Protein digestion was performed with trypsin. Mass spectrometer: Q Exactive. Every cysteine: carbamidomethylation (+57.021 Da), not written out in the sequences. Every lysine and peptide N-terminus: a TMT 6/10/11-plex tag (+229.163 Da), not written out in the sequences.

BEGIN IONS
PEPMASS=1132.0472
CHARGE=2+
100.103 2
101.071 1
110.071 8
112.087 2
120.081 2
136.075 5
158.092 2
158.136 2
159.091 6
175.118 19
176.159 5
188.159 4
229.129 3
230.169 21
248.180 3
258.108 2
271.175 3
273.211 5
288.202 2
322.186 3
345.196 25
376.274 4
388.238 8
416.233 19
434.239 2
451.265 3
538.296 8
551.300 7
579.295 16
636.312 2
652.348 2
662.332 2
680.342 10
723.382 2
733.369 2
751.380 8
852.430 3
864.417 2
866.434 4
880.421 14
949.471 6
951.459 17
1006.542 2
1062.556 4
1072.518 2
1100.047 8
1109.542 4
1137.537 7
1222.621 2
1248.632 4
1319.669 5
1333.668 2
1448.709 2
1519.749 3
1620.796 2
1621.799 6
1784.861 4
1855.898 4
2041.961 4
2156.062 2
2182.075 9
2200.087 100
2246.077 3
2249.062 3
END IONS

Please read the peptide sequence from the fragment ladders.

Precursor record: m/z 1132.0472 | charge 2+ | neutral mass 2262.080 Da.

We read the y series from the C-terminus, starting from water plus a proton (19.018):
y1 175.118: +156.100 = R
y2 288.202: +113.084 = L/I
y3 451.265: +163.063 = Y
y4 538.296: +87.031 = S
y? 866.434: +328.138 = an unread stretch
Interval from the last y ion to the full peptide (MH+): 1396.65 = an unread stretch

The b ladder begins at 1.007 (a proton) and is read from the N-terminus:
b1 345.196: +344.189 = D with the terminal +229.16
b2 416.233: +71.037 = A
b3 579.295: +163.062 = Y
b4 680.342: +101.047 = T
b5 751.380: +71.038 = A
b6 880.421: +129.041 = E
b7 951.459: +71.038 = A
b8 1137.537: +186.078 = W

The complement of y 866.434 lies 260.12 from b 1137.537: a gap (could be L/I + M(+15.99), or P + Y, in either order)

Together the steps give DAYTAEAW{260.12}{328.138}SYLR, with each open stretch written as its mass. Read L as L or I.

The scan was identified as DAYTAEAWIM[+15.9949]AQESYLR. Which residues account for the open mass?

IM[+15.9949] accounts for the 260.12 gap (calc. 260.119).
AQE accounts for the 328.138 gap (calc. 328.138).
The whole peptide comes to 2262.083 Da, against 2262.080 measured.

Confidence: high
Assigned peaks:
ion	m/z
b1	345.20
tag ion	230.17
y1	175.12
b2	416.23
b7	951.46
b3	579.30
b6	880.42
b4	680.34
b5	751.38
y4	538.30
a2	388.24
prec-CH4SO++	1100.05
b8	1137.54
a3	551.30
y8-CH4SO	949.47
immonium W	159.09
immonium Y	136.08
y11-CH4SO	1319.67
y10-CH4SO	1248.63
y9-CH4SO	1062.56
y7	866.43
a8	1109.54
y2-NH3	271.18
a6	852.43
y13-CH4SO	1519.75
y3	451.27
b4-H2O	662.33
y14-CH4SO	1620.80
a4	652.35
y1-NH3	158.09
y12-CH4SO	1448.71
b5-H2O	733.37
immonium R-NH3	112.09
y2	288.20
internal-QE	258.11
y3-NH3	434.24
a5	723.38
immonium Q	101.07